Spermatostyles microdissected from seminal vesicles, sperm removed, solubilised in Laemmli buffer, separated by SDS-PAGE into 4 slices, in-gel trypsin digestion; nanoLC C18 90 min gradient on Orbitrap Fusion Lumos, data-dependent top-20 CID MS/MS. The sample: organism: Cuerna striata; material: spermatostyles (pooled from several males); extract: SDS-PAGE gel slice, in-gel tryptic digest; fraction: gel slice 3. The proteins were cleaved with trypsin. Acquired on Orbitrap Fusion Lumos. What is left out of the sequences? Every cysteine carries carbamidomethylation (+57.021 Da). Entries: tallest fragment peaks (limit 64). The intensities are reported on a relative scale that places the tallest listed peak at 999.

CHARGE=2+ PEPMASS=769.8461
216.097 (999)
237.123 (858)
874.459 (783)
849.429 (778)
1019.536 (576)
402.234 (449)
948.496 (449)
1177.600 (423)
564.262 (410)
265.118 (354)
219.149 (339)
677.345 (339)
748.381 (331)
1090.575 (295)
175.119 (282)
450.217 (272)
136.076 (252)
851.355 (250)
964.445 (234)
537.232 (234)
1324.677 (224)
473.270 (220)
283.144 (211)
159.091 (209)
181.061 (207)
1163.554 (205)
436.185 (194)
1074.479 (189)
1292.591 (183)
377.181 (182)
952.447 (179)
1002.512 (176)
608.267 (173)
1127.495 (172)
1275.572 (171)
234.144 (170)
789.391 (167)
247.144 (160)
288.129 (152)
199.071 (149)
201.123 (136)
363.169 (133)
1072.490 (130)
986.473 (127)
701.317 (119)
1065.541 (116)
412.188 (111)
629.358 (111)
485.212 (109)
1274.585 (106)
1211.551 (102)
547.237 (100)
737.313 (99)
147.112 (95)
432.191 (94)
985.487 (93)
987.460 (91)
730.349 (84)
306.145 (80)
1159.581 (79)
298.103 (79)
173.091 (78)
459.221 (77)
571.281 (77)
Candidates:
1. TYFYLNEATCEK (0.99)
PTMs: only the fixed ones; Formula: C69H99N15O23S; Error: +1.1 ppm; Backbone bonds with an ion: 9 of 11; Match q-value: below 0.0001; Source protein: Proline dehydrogenase (g.11201, A0A1B6GEX6); Position in protein: 216-227; Observed mass: 1537.678 Da
Explained peaks:
216.097 (999) <unknown>
237.123 (858) <a2>
874.459 (783) <unknown>
849.429 (778) <unknown>
1019.536 (576) <unknown>
402.234 (449) <unknown>
948.496 (449) <unknown>
1177.600 (423) <unknown>
564.262 (410) <y9^2+>
265.118 (354) <b2>
219.149 (339) <unknown>
677.345 (339) <unknown>
748.381 (331) <unknown>
1090.575 (295) <unknown>
175.119 (282) <unknown>
450.217 (272) <unknown>
136.076 (252) <imm. Y>
851.355 (250) <y7>
964.445 (234) <y8>
537.232 (234) <y4>
1324.677 (224) <unknown>
473.270 (220) <unknown>
283.144 (211) <unknown>
159.091 (209) <unknown>
181.061 (207) <unknown>
1163.554 (205) <unknown>
436.185 (194) <y3>
1074.479 (189) <unknown>
1292.591 (183) <unknown>
377.181 (182) <unknown>
952.447 (179) <unknown>
1002.512 (176) <unknown>
608.267 (173) <y5>
1127.495 (172) <y9>
1275.572 (171) <unknown>
234.144 (170) <unknown>
789.391 (167) <unknown>
247.144 (160) <unknown>
288.129 (152) <unknown>
199.071 (149) <unknown>
201.123 (136) <unknown>
363.169 (133) <unknown>
1072.490 (130) <unknown>
986.473 (127) <unknown>
701.317 (119) <unknown>
1065.541 (116) <unknown>
412.188 (111) <b3>
629.358 (111) <unknown>
485.212 (109) <unknown>
1274.585 (106) <y10>
1211.551 (102) <unknown>
547.237 (100) <unknown>
737.313 (99) <y6>
147.112 (95) <y1>
432.191 (94) <unknown>
985.487 (93) <unknown>
987.460 (91) <unknown>
730.349 (84) <unknown>
306.145 (80) <unknown>
1159.581 (79) <unknown>
298.103 (79) <unknown>
173.091 (78) <unknown>
459.221 (77) <unknown>
571.281 (77) <unknown>